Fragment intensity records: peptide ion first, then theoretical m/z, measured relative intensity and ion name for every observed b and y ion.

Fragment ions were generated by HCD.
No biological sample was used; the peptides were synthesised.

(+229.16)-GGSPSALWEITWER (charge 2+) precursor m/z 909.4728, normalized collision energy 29
175.119(77) <y1>
287.192(20) <b1>
304.162(8) <y2>
344.213(16) <b2>
431.245(86) <b3>
490.241(9) <y3>
591.289(18) <y4>
615.330(19) <b5>
686.367(40) <b6>
704.373(66) <y5>
799.451(70) <b7>
833.415(17) <y6>
985.530(41) <b8>
1019.495(26) <y7>
1114.573(97) <b9>
1132.579(24) <y8>
1203.616(13) <y9>
1227.657(44) <b10>
1290.648(7) <y10>
1328.705(25) <b11>
1387.700(100) <y11>
1474.733(12) <y12>
1531.754(14) <y13>
1643.827(41) <b13>

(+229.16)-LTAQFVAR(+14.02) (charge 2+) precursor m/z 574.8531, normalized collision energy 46
189.135(95) <y1>
260.172(9) <y2>
343.254(32) <b1>
359.240(6) <y3>
444.302(34) <b2>
506.309(7) <y4>
515.339(51) <b3>
634.367(5) <y5>
643.398(100) <b4>
705.404(8) <y6>
790.466(28) <b5>
806.452(14) <y7>
889.534(4) <b6>

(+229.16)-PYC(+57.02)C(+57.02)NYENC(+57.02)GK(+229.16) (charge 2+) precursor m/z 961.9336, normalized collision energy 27
376.276(36) <y1>
433.297(77) <y2>
490.286(71) <b2>
593.328(72) <y3>
650.317(46) <b3>
707.371(100) <y4>
810.348(22) <b4>
836.413(57) <y5>
924.391(48) <b5>
999.477(41) <y6>
1087.454(42) <b6>
1216.496(50) <b7>
1273.550(26) <y8>
1433.581(46) <y9>

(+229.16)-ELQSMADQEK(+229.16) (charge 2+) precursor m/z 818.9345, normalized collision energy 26
359.213(2) <b1>
376.276(2) <y1>
472.297(2) <b2>
600.355(2) <b3>
633.377(5) <y3>
748.404(1) <y4>
818.428(16) <b5>
819.441(100) <y5>
1004.492(5) <b7>
1037.513(2) <y7>
1165.572(1) <y8>
1261.593(1) <b9>
1278.656(2) <y9>

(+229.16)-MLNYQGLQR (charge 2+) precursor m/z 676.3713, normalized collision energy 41
175.119(65) <y1>
303.178(10) <y2>
361.211(100) <b1>
473.283(6) <y4>
474.295(36) <b2>
588.338(88) <b3>
601.342(7) <y5>
751.401(27) <b4>
764.405(8) <y6>
878.448(15) <y7>
879.460(21) <b5>
936.481(30) <b6>
991.532(21) <y8>

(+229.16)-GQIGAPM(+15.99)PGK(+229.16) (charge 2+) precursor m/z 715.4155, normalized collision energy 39
287.192(18) <b1>
376.276(21) <y1>
387.723(2) <y5^2>
415.250(60) <b2>
433.297(4) <y2>
528.334(60) <b3>
530.350(100) <y3>
585.356(53) <b4>
656.393(78) <b5>
753.446(6) <b6>
774.438(13) <y5>
845.475(2) <y6>
900.481(5) <b7>
902.497(5) <y7>
1015.581(2) <y8>

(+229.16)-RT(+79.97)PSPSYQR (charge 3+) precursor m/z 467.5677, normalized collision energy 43
175.119(100) <y1>
193.639(92) <b1^2>
284.146(45) <b2^2>
303.178(18) <y2>
325.666(13) <y5^2>
386.271(9) <b1>
466.241(23) <y3>
553.273(54) <y4>
650.326(96) <y5>
737.358(18) <y6>
834.410(38) <y7>

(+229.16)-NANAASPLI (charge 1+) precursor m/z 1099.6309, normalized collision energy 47
245.186(2) <y2>
342.239(1) <y3>
344.213(85) <b1>
415.250(56) <b2>
529.293(100) <b3>
600.330(27) <b4>
671.367(6) <b5>
758.399(1) <b6>

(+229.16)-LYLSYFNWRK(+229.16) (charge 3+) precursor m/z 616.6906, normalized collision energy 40
343.254(34) <b1>
376.276(100) <y1>
416.753(6) <y4^2>
506.318(31) <b2>
615.335(12) <y7^2>
619.402(22) <b3>
671.877(6) <y8^2>
706.434(46) <b4>
753.409(27) <y9^2>
832.499(8) <y4>
869.497(19) <b5>
979.568(7) <y5>
1016.565(9) <b6>
1142.631(6) <y6>
1229.663(18) <y7>

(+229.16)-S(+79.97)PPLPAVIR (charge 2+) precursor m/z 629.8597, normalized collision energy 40
175.119(35) <y1>
278.184(1) <y5^2>
288.203(5) <y2>
387.271(2) <y3>
397.169(60) <b1>
431.779(9) <y8^2>
458.309(1) <y4>
555.361(17) <y5>
668.445(3) <y6>
704.358(9) <b4>
765.498(22) <y7>
862.551(100) <y8>
872.448(3) <b6>
971.516(2) <b7>

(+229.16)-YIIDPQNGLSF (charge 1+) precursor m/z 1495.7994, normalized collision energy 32
393.234(16) <b1>
506.318(22) <b2>
619.402(14) <b3>
734.429(100) <b4>
762.378(7) <y7>
959.540(5) <b6>
1073.583(5) <b7>
1130.604(7) <b8>
1243.688(6) <b9>
1330.720(4) <b10>

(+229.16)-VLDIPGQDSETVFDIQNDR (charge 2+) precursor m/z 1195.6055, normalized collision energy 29
175.119(13) <y1>
290.146(1) <y2>
329.239(17) <b1>
404.189(2) <y3>
442.323(12) <b2>
532.247(4) <y4>
557.350(100) <b3>
645.331(36) <y5>
670.434(60) <b4>
760.358(5) <y6>
767.486(3) <b5>
824.508(2) <b6>
860.892(7) <y15^2>
907.427(7) <y7>
952.567(3) <b7>
1006.495(3) <y8>
1067.593(18) <b8>
1107.543(6) <y9>
1154.625(4) <b9>
1236.585(2) <y10>
1283.668(4) <b10>
1323.618(24) <y11>
1384.716(3) <b11>
1438.645(5) <y12>
1483.784(5) <b12>
1566.703(2) <y13>
1623.724(4) <y14>
1630.853(2) <b13>
1720.777(58) <y15>
1745.880(13) <b14>
1833.861(23) <y16>
1948.888(5) <y17>

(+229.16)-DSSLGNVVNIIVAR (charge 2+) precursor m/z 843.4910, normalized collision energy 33
175.119(82) <y1>
246.156(19) <y2>
345.197(100) <b1>
432.229(39) <b2>
458.309(21) <y4>
519.261(48) <b3>
571.393(9) <y5>
632.345(48) <b4>
685.436(23) <y6>
689.367(19) <b5>
784.504(26) <y7>
803.410(55) <b6>
883.572(13) <y8>
902.478(47) <b7>
997.615(11) <y9>
1001.547(27) <b8>
1054.637(41) <y10>
1115.589(25) <b9>
1167.721(13) <y11>
1228.673(15) <b10>
1254.753(14) <y12>
1341.785(37) <y13>
1440.826(7) <b12>
1511.863(7) <b13>

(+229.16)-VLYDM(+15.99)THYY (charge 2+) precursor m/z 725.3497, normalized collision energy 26
182.081(2) <y1>
292.129(2) <y4^2>
329.239(7) <b1>
345.145(14) <y2>
442.323(7) <b2>
482.203(18) <y3>
553.281(100) <b7^2>
583.251(4) <y4>
605.386(5) <b3>
634.813(67) <b8^2>
720.413(35) <b4>
730.286(8) <y5>
845.313(2) <y6>
867.448(14) <b5>
968.496(37) <b6>
1008.377(3) <y7>
1105.555(10) <b7>
1121.461(5) <y8>